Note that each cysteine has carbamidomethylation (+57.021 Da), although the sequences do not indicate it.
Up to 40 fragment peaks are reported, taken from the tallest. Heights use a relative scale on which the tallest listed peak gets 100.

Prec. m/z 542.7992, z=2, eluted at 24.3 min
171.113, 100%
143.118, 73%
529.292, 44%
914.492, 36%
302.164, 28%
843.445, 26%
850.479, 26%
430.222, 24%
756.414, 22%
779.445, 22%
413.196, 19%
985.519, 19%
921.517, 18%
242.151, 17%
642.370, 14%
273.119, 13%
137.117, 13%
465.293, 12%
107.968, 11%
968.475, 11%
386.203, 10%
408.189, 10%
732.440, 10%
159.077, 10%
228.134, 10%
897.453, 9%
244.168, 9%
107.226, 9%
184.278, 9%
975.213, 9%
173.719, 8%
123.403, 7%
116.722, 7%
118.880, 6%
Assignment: VAASNIVQM(+15.99)K(+8.01)
Reliability: 0.99
Elemental formula: C39[13C]6H81N11[15N]2O15S | Calculated monoisotopic mass: 1083.5838 Da | Precursor mass error: +0.1 ppm | Matched intensity: 74% | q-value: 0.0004 | Protein: Proteasome subunit beta type-2 (PSMB2, P49721) | Residues: 20-29 | Organism: Homo sapiens | Neutral mass: 1083.584 Da | Order not fixed by the main ion series: M9-K10
Labelled peaks:
171.113, 100% = b2
143.118, 73% = a2
529.292, 44% = y4
914.492, 36% = y8
302.164, 28% = y2
843.445, 26% = y7
850.479, 26% = unknown
430.222, 24% = y3
756.414, 22% = y6
779.445, 22% = unknown
413.196, 19% = y3-NH3
985.519, 19% = y9
921.517, 18% = unknown
242.151, 17% = b3
642.370, 14% = y5
273.119, 13% = ASN internal
137.117, 13% = y1-H2O
465.293, 12% = y4-CH4SO
107.968, 11% = unknown
968.475, 11% = unknown
386.203, 10% = ASNI internal
408.189, 10% = unknown
732.440, 10% = unknown
159.077, 10% = AS internal
228.134, 10% = NI internal
897.453, 9% = y8-NH3
244.168, 9% = unknown
107.226, 9% = unknown
184.278, 9% = unknown
975.213, 9% = unknown
173.719, 8% = unknown
123.403, 7% = unknown
116.722, 7% = unknown
118.880, 6% = unknown

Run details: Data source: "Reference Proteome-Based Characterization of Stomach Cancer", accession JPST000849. Derived from Homo sapiens. Sample conditions: strain: SNU-5; material: cells; health: stomach cancer; fraction: fraction 7. The protein sample was treated with trypsin for digestion. Recorded with HCD fragmentation (instrument: Q Exactive).